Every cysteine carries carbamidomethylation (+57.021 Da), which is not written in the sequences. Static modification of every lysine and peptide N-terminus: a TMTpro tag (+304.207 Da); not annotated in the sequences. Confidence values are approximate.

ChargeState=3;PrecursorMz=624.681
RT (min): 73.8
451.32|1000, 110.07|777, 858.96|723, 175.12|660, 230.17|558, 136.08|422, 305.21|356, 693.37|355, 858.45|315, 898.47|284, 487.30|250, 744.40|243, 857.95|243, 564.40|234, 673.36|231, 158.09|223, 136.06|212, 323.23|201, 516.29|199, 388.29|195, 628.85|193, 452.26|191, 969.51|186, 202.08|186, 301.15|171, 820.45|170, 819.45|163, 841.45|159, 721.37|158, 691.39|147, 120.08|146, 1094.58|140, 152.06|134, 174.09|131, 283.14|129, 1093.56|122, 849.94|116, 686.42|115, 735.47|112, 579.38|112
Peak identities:
- 158.09: y1-NH3
- 175.12: y1
- 283.14: int GPAG
- 305.21: whole tag
- 452.26: b5²⁺
- 487.30: y5
- 516.29: b7²⁺
- 628.85: b10²⁺
- 673.36: y7
- 686.42: b3-NH3
- 693.37: b11²⁺
- 744.40: y8
- 841.45: y9
- 898.47: y10
- 969.51: y11
Sequence: RLEAEAGPAGELAGAR (secure)
Modifications: only the fixed ones
Chemical formula: C73[13C]7H135N23[15N]2O26
Calculated mass: 1871.0186 Da
Explained intensity: 35%
Taxon: Homo sapiens
Order taken from the database: R1-E5, L12-A15

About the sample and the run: The sample was taken from Homo sapiens. Cleaved with trypsin. Spectra from Orbitrap Exploris 480, fragmentation method HCD.